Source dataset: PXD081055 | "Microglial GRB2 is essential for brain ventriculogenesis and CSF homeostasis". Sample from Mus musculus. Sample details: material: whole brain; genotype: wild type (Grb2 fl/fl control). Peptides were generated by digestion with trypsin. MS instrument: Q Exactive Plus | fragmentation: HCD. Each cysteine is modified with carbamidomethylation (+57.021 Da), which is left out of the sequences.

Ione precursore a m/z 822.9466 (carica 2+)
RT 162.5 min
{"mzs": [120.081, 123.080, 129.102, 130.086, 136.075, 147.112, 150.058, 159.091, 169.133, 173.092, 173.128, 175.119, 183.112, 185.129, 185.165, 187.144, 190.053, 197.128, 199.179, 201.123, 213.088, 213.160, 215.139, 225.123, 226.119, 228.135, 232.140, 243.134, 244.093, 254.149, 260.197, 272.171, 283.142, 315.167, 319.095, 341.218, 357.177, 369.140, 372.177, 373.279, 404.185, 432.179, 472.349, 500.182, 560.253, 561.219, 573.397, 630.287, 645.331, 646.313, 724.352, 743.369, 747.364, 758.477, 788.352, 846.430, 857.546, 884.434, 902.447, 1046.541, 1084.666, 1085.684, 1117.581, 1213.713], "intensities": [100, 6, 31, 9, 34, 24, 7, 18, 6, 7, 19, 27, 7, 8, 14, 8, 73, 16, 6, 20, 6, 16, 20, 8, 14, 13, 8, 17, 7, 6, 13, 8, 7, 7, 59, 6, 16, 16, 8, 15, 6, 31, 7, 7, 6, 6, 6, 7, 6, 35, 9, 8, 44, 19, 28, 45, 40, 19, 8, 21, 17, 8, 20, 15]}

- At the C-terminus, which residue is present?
  K = lysine.

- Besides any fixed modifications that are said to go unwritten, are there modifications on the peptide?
  Yes; acetylation on the N-terminus and oxidation on M1.

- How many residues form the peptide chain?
  A total of 14 residues.

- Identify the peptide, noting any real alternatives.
  1. [Acetyl]-M[Oxidation]ELENIVANTVLLK [99%]

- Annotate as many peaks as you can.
  147.112: y(1)
260.197: y(2)
373.279: y(3)
472.349: y(4)
573.397: y(5)
758.477: y(7)
857.546: y(8)
1084.666: y(10)
1213.713: y(11)
190.053: b(1)
319.095: b(2)
432.179: b(3)
561.219: b(4)
788.352: b(6)
129.102: y(1)-H2O
130.086: y(1)-NH3
724.352: b(6)-CH4SO
404.185: a(3)
315.167: NTV internal
357.177: LEN internal
372.177: ELE internal

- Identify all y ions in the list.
  y1, y2, y3, y4, y5, y7, y8, y10 and y11.